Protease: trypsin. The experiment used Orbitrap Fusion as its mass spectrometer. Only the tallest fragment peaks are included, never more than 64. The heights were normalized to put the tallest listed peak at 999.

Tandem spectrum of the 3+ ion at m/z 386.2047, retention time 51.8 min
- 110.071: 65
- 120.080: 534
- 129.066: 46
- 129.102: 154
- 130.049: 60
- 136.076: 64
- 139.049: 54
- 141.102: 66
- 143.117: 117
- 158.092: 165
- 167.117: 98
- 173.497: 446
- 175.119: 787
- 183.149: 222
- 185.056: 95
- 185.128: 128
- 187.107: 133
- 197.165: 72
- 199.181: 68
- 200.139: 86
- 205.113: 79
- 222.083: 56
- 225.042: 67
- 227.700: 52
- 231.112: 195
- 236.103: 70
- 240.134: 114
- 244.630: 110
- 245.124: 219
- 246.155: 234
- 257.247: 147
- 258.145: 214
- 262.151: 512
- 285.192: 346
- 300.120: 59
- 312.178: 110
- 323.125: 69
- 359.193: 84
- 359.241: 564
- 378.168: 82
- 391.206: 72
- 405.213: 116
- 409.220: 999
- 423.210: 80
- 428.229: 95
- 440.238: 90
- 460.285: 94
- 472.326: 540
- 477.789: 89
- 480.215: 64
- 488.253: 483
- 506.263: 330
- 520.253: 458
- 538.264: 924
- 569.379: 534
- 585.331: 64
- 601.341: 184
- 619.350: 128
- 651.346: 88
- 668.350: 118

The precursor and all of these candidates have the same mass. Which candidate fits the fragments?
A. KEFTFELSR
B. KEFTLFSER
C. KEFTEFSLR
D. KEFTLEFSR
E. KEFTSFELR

Option D. Matched b and y fragment ions: 6 for A, 7 for B, 5 for C, 10 for D and 5 for E.

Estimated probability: 0.99
Ion assignments: y3+ at 409.220, y4+ at 538.264, y1+ at 175.119, Imm-F at 120.080, y2+ at 262.151, b4-H2O+ at 488.253, y4-H2O+ at 520.253, b4+ at 506.263, y2-NH3+ at 245.124, b2+ at 258.145, b5-H2O+ at 601.341, y1-NH3+ at 158.092, b5+ at 619.350, b3+ at 405.213, b2-H2O+ at 240.134, b4-H2O++ at 244.630, y5+ at 651.346, int EFT at 378.168, y3++ at 205.113, y3-H2O+ at 391.206